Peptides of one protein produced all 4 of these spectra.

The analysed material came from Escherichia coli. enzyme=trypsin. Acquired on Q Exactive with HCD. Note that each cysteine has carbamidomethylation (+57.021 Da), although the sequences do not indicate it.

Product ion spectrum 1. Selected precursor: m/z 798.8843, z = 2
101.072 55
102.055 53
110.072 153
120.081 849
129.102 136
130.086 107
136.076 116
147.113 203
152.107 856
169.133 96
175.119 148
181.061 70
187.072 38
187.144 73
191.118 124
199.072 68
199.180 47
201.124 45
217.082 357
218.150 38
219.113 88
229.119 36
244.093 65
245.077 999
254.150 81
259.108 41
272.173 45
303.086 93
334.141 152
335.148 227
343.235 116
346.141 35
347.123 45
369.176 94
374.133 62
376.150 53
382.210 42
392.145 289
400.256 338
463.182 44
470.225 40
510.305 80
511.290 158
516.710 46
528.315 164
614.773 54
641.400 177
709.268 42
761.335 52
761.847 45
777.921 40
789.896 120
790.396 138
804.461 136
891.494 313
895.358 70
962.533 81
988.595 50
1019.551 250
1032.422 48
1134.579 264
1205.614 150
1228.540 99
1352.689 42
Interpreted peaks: 101.072 = imm Q, 102.055 = imm E, 120.081 = imm F, 129.102 = y1-H2O, 130.086 = y1-NH3, 136.076 = imm Y, 147.113 = y1, 187.072 = internal-AD, 191.118 = internal-FA-CO, 217.082 = a2, 219.113 = internal-FA, 244.093 = internal-ADG, 245.077 = b2, 254.150 = internal-GK(+68.03), 334.141 = internal-FAD, 343.235 = y2, 374.133 = b3-H2O, 382.210 = internal-QGK(+68.03), 392.145 = b3, 400.256 = y3, 463.182 = b4, 510.305 = y4-H2O, 511.290 = y4-NH3, 528.315 = y4, 641.400 = y5, 804.461 = y6, 891.494 = y7, 962.533 = y8, 1019.551 = y9, 1134.579 = y10, 1205.614 = y11, 1352.689 = y12
Candidate peptides:
1. DEFADGASYLQGK(+68.03)K (0.99)

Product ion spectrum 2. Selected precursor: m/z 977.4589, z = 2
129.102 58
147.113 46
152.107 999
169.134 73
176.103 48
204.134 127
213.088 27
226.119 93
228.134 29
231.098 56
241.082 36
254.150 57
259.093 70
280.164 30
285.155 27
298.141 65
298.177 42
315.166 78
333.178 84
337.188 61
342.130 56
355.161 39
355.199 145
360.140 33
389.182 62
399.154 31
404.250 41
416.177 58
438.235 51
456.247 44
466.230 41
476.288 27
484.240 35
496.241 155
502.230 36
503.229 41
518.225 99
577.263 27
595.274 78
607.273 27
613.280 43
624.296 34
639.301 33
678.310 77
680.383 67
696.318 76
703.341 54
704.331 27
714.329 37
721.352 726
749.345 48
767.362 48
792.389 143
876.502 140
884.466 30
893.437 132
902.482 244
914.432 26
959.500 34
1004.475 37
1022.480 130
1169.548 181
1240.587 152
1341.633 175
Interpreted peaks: 129.102 = y1-H2O, 147.113 = y1, 204.134 = y2, 226.119 = internal-PQ, 231.098 = a2, 241.082 = b2-H2O, 254.150 = internal-GK(+68.03), 259.093 = b2, 280.164 = internal-K(+68.03)T-H2O, 298.177 = internal-K(+68.03)T, 315.166 = y3-H2O, 333.178 = y3, 337.188 = internal-TGK(+68.03)-H2O, 342.130 = b3-H2O, 355.199 = internal-TGK(+68.03), 360.140 = b3, 389.182 = internal-PQY, 399.154 = b4-H2O, 456.247 = internal-TGK(+68.03)T, 484.240 = internal-ETGK(+68.03), 496.241 = y4, 503.229 = y9-NH3^2, 518.225 = internal-PQYE, 595.274 = b5-H2O, 607.273 = y5-NH3, 613.280 = b5, 624.296 = y5, 696.318 = b6-H2O, 703.341 = y6-H2O, 704.331 = y6-NH3, 714.329 = b6, 721.352 = y6, 767.362 = b7-H2O, 792.389 = y7, 893.437 = y8, 914.432 = b8-H2O, 1004.475 = y9-H2O, 1022.480 = y9, 1169.548 = y10, 1240.587 = y11, 1341.633 = y12
Candidate peptides:
1. EETGK(+68.03)TAFETAPQYEGK (0.99)

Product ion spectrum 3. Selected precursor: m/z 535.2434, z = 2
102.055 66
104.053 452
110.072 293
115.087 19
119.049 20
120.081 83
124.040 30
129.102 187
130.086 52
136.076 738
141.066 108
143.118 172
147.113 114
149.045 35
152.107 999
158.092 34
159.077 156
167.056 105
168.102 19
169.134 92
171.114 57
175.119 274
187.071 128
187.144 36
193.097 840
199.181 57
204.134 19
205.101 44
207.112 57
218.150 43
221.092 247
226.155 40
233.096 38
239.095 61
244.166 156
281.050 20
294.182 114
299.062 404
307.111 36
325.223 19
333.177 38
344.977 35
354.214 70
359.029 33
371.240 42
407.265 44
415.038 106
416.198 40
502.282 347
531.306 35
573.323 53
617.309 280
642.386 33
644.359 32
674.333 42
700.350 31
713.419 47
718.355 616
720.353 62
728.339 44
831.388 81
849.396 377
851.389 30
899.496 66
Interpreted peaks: 104.053 = imm M, 136.076 = imm Y, 158.092 = y1-NH3, 175.119 = y1, 193.097 = a2, 205.101 = internal-MT-CO, 221.092 = b2, 233.096 = internal-MT, 354.214 = y2-NH3, 371.240 = y2, 416.198 = y6-H2O^2, 502.282 = y3, 617.309 = y4, 700.350 = y5-H2O, 718.355 = y5, 831.388 = y6-H2O, 849.396 = y6
Candidate peptides:
1. GYMTDMK(+68.03)R (0.99)

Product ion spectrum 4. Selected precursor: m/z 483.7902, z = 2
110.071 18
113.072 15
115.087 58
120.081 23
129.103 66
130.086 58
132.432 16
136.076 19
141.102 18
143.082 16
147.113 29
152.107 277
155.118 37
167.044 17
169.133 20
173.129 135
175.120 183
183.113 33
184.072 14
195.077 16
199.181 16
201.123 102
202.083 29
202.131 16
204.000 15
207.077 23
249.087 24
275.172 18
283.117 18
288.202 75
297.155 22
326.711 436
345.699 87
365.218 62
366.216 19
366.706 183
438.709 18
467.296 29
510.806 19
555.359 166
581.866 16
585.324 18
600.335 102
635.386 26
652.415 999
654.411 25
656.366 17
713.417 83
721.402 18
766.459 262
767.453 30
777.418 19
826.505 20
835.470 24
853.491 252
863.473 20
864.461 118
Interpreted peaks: 173.129 = a2, 175.120 = y1, 183.113 = b2-H2O, 184.072 = internal-SN-H2O, 201.123 = b2, 202.083 = internal-SN, 288.202 = y2, 297.155 = b3-H2O, 326.711 = y5^2, 365.218 = internal-PAK(+68.03), 467.296 = y3-NH3, 555.359 = y4, 635.386 = y5-NH3, 652.415 = y5, 766.459 = y6, 853.491 = y7
Candidate peptides:
1. LSNPAK(+68.03)LR (0.99)

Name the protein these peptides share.
Ketol-acid reductoisomerase (NADP(+)) (ilvC, P58256).

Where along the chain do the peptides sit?
DEFADGASYLQGKK (26-39), LSNPAKLR (277-284), EETGKTAFETAPQYEGK (332-348), GYMTDMKR (479-486).

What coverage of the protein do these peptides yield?
10%, that is 47 of 491 residues.